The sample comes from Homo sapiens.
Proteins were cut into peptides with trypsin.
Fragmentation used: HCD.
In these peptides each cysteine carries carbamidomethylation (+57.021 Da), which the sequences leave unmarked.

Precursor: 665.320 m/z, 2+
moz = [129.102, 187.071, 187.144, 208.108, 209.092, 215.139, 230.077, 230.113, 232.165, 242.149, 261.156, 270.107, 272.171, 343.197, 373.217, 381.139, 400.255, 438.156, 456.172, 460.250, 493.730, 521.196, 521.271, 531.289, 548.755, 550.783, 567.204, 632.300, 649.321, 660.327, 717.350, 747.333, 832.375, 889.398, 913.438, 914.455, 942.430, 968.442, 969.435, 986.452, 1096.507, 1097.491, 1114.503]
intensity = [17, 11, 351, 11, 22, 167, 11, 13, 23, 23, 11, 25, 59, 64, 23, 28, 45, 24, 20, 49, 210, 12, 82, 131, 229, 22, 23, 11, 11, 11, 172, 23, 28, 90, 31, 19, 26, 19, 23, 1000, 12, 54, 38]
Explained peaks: 272.171 y2+, 373.217 y3+, 460.250 y4+, 531.289 y5+, 660.327 y6+, 717.350 y7+, 832.375 y8+, 889.398 y9+, 986.452 y10+, 493.730 y10++, 1114.503 y11+, 215.139 b2+, 343.197 b3+, 968.442 y10-H2O+, 969.435 y10-NH3+, 1096.507 y11-H2O+, 1097.491 y11-NH3+, 548.755 y11-H2O++, 187.144 a2+, 187.071 GE internal, 230.077 GDG internal, 242.149 LQ internal, 270.107 PGD internal, 456.172 PGDGE internal
Assignment: TLQPGDGEASTPR isolated at M+1, 90%
Modified residues: none
Formula: C54H89N17O22
Source protein: Multiple epidermal growth factor-like domains protein 8 (MEGF8, Q7Z7M0)
Order not fixed by the main ion series: T1-L2, P12-R13